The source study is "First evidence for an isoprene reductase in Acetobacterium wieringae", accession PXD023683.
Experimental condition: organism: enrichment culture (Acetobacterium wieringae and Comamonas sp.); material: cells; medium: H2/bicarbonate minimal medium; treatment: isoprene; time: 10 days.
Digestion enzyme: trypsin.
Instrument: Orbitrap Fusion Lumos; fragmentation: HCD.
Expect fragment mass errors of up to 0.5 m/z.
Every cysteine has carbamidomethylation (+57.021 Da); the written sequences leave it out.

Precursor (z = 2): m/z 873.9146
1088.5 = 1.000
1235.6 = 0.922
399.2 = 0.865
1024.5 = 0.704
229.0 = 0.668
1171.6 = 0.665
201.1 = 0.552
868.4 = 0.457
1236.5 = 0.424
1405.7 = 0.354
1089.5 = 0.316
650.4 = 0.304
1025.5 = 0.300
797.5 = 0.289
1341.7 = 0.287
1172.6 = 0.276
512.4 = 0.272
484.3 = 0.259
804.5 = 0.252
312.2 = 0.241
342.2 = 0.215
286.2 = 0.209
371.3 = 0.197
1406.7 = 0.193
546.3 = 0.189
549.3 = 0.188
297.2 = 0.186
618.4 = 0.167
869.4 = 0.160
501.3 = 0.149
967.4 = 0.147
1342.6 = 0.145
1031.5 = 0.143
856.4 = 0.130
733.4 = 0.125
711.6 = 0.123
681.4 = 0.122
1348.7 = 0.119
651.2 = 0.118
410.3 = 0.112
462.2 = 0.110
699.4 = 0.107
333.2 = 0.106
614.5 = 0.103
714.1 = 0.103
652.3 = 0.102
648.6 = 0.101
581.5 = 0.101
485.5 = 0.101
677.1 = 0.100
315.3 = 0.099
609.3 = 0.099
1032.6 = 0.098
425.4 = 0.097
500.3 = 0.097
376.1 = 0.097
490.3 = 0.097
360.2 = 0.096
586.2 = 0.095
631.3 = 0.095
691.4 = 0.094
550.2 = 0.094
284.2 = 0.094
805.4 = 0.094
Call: DLLGLFGYAM[Oxidation]TSEEGK (99%)
Formula: C77H119N17O27S; Calculated mass: 1745.8182 Da; Precursor error: -2.0 ppm; Share of listed intensity explained: 57%; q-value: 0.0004; Precursor neutral mass: 1745.815 Da
Fragment annotation:
201.1	a2
229.0	b2
333.2	y3
342.2	b3
371.3	a4
399.2	b4
462.2	y4
484.3	a5
512.4	b5
549.3	y5
618.4	y11^2
650.4	y6
651.2	y6 isotope
797.5	y7
868.4	y8
869.4	y8 isotope
1031.5	y9
1032.6	y9 isotope
1088.5	y10
1089.5	y10 isotope
1235.6	y11
1236.5	y11 isotope
1348.7	y12
1405.7	y13
1406.7	y13 isotope